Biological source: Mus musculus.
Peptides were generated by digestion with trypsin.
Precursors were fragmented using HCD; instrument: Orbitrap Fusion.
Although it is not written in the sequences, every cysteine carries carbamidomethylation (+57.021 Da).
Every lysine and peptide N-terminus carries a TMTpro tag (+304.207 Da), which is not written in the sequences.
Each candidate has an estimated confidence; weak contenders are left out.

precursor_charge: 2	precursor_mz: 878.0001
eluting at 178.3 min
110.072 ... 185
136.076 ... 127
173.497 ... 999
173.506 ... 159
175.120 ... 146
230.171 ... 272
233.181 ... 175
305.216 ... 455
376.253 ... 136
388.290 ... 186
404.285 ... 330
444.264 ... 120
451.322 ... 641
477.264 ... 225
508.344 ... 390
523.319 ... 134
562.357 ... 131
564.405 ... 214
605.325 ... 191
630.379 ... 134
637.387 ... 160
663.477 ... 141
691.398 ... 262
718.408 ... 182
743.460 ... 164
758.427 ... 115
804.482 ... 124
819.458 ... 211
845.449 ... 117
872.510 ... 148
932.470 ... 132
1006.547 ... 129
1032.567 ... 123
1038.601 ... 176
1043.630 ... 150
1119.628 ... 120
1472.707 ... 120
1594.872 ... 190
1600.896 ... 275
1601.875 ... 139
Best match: GDQITWIEGK (prob. 99%)
Modified residues: only the fixed ones | Molecular formula: C67[13C]14H129N15[15N]4O23 | Precursor error: -0.2 ppm | Intensity explained: 29% | From protein: Egl nine homolog 1 (Egln1, Q91YE3) | Position in protein: 230-239 | Protein's organism: Mus musculus | Neutral mass: 1753.986 Da
Peak annotations: 451.322 = y1, 508.344 = y2, 637.387 = y3, 477.264 = b2, 605.325 = b3, 718.408 = b4, 819.458 = b5, 305.216 = intact tag